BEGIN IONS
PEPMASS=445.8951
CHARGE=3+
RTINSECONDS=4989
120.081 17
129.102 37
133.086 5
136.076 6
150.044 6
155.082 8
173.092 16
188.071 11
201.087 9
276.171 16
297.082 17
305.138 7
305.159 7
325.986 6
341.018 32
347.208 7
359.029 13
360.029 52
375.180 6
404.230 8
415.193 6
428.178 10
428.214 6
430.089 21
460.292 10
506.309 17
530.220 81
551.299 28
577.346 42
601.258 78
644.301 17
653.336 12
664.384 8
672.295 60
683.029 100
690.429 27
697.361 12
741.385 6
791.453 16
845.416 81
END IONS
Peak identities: 404.230 is y3; 551.299 is y4; 664.384 is y5; 415.193 is b3; 530.220 is b4; 601.258 is b5; 672.295 is b6; 644.301 is a6; 347.208 is int FKA; 460.292 is int ALFK; 120.081 is immonium F
Peptide candidates:
- REEDAALFKAW, 0.99
Modified residues: none
Bonds covered: 6 of 10
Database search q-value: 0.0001
Protein: Interferon regulatory factor 4 (IRF4, Q15306)
Position in protein: 64-74

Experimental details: Species of origin: Homo sapiens. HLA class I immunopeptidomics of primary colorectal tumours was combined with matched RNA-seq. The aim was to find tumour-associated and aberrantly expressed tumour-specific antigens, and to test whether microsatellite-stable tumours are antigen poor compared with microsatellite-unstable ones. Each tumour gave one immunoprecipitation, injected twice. Recorded for this sample: material: primary tumor tissue (sigmoid colon); clinical group: colon adenocarcinoma; extract: HLA class I peptides (W6/32 immunoprecipitation). No protease was added before measurement. The mass spectrometer was Orbitrap Ascend.